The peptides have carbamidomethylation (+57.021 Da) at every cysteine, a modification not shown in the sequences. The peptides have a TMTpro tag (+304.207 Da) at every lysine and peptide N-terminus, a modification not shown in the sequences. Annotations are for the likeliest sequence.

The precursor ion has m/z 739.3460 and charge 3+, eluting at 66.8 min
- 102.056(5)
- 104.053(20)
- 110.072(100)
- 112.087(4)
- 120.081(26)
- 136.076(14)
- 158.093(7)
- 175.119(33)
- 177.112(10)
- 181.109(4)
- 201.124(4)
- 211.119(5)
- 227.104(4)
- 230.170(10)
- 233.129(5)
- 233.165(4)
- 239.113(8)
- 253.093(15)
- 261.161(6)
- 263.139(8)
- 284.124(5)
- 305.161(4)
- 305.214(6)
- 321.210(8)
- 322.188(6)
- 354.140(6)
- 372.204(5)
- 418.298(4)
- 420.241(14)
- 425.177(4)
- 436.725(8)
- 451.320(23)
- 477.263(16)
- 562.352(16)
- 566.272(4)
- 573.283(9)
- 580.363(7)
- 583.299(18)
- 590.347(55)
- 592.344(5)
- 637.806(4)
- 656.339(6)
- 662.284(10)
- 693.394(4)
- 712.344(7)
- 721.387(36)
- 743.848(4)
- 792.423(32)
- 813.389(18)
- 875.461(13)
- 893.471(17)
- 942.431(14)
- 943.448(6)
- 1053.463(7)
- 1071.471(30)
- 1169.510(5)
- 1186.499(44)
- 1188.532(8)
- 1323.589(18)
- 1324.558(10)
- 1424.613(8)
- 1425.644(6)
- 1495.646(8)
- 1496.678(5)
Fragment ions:
- y1, 175.119
- y2, 322.188
- y4, 583.299
- y5, 712.344
- y6, 813.389
- y7, 942.431
- y8, 1071.471
- y9, 1186.499
- y10²⁺, 662.284
- y11, 1424.613
- y12, 1495.646
- b1, 420.241
- b2, 477.263
- b3, 590.347
- b4, 721.387
- b5, 792.423
- b6, 893.471
- b8²⁺, 573.283
- b9²⁺, 637.806
- y1-NH3, 158.093
- y2-NH3, 305.161
- y4-NH3, 566.272
- y8-H2O, 1053.463
- b6-H2O, 875.461
- b11-H2O²⁺, 743.848
- a3, 562.352
- a4, 693.394
- internal TH-CO, 211.119
- internal TH, 239.113
- internal HD, 253.093
- internal THD, 354.140
- internal ATHD, 425.177
- E immonium, 102.056
- M immonium, 104.053
- H immonium, 110.072
- R-NH3 immonium, 112.087
- F immonium, 120.081
- whole tag, 305.214
Proposed peptide: DGLMATHDEETENFFR
Assignment confidence: firm, 99%
Lower-ranked matches: none
Mods: only the fixed ones; Chemical formula: C89[13C]7H143N23[15N]2O33S; Calculated mass: 2215.0176 Da; Explained intensity: 77%; Bonds covered: 14 of 15; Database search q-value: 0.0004

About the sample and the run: The sample material stems from Arabidopsis thaliana. Sample conditions: material: seedlings; medium: MS solid medium. Peptides were generated by digestion with trypsin. Acquisition: HCD on Q Exactive HF.